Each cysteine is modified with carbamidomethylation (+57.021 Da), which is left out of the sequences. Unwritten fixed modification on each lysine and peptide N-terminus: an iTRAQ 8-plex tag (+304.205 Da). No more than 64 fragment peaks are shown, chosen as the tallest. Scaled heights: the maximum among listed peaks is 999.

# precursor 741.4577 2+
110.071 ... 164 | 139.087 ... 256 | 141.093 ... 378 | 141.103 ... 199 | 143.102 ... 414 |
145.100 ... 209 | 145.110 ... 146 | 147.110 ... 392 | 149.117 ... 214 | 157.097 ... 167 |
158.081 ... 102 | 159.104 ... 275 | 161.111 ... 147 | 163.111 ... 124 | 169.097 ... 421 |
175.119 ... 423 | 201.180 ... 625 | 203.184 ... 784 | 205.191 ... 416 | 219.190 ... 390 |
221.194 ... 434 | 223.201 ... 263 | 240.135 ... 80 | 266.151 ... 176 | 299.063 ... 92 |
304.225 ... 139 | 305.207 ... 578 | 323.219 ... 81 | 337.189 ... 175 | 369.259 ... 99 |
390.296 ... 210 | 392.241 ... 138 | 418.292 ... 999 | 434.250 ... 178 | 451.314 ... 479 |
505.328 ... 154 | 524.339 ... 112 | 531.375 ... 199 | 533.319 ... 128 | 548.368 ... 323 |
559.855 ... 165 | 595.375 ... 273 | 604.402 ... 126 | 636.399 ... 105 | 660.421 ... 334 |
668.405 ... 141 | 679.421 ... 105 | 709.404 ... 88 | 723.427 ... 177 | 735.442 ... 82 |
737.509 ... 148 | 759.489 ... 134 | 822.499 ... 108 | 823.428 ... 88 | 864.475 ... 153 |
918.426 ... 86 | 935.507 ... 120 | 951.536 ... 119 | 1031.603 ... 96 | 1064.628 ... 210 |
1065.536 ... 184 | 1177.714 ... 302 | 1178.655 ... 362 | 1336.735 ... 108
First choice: IIEVSGQK (0.95)
Mods: only the fixed ones
Formula: C52[13C]14H116N16[15N]2O19
Theoretical neutral mass: 1480.9075 Da
Precursor mass error: -4.5 ppm
Bonds covered: 6 of 7
Precursor neutral mass: 1480.901 Da
Order taken from the database: G6-Q7
Annotation:
390.30  a1
418.29  b1
451.31  y1
531.38  b2
636.40  y3
660.42  b3
723.43  y4
759.49  b4
822.50  y5
951.54  y6
1031.60  b7
1064.63  y7

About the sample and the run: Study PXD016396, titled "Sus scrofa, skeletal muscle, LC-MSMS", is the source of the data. The material is from Sus scrofa domesticus. Sample conditions: run type: fraction series; strain: Duroc x Landrace x Large White crossbred; material: longissimus dorsi skeletal muscle; multiplexed diets: control (1.31% lysine), lysine deficiency (0.83% lysine), lysine rescue, pooled reference; fraction: 14. Digest: trypsin. The spectra come from Orbitrap Fusion, and fragmentation was by HCD.